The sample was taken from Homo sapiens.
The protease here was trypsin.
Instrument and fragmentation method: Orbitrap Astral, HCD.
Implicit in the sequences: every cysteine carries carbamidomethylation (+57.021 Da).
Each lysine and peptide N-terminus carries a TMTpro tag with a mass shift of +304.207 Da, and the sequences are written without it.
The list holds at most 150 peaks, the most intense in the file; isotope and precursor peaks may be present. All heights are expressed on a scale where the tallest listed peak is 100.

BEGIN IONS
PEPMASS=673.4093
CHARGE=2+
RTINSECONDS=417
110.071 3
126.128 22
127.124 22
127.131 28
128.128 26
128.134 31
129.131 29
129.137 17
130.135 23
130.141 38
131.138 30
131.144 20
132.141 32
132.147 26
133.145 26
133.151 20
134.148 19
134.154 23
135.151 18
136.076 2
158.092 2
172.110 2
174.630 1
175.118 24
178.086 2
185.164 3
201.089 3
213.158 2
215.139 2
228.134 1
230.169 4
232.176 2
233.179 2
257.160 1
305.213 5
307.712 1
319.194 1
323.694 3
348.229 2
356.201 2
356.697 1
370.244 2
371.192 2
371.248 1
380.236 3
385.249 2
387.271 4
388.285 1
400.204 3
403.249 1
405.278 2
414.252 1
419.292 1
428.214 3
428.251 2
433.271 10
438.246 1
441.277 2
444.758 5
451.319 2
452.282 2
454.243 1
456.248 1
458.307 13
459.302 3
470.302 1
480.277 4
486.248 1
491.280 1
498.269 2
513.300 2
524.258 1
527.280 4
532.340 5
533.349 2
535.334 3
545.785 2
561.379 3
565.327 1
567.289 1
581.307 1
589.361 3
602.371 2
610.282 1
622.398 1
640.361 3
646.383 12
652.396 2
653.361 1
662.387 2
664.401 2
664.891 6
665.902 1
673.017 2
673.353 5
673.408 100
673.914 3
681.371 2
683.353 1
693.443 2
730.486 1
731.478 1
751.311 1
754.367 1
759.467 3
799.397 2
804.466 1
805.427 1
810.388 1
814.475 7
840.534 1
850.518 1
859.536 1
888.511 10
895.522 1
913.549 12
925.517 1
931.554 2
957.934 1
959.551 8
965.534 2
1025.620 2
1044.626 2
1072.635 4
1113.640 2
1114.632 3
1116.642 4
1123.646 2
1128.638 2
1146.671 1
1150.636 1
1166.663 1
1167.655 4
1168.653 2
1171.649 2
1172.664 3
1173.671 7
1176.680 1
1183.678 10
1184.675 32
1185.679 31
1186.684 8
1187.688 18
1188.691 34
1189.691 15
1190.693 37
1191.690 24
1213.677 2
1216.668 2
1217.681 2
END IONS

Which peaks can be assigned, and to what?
{"175.118": "y1", "387.271": "y3", "458.307": "y4", "814.475": "y8", "913.549": "y9", "433.271": "b1", "532.340": "b2", "589.361": "b3", "646.383": "b4", "759.467": "b5", "888.511": "b6", "959.551": "b7", "1072.635": "b8", "158.092": "y1-NH3", "257.160": "y2-NH3", "370.244": "y3-NH3", "441.277": "y4-NH3", "405.278": "a1", "931.554": "a7", "664.401": "p-H2O²⁺", "664.891": "p-NH3²⁺", "673.408": "p²⁺", "228.134": "internal-GGI", "371.192": "internal-GIEA", "305.213": "tag ion", "126.128": "tag reporter", "127.124": "tag reporter", "127.131": "tag reporter", "128.128": "tag reporter", "128.134": "tag reporter", "129.131": "tag reporter", "129.137": "tag reporter", "130.135": "tag reporter", "130.141": "tag reporter", "131.138": "tag reporter", "131.144": "tag reporter", "132.141": "tag reporter", "132.147": "tag reporter", "133.145": "tag reporter", "133.151": "tag reporter", "134.148": "tag reporter", "134.154": "tag reporter", "135.151": "tag reporter", "673.914": "p²⁺ 13C"}

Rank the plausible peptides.
QVGGIEALVR (almost certain)

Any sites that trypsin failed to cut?
Missed cleavages: none.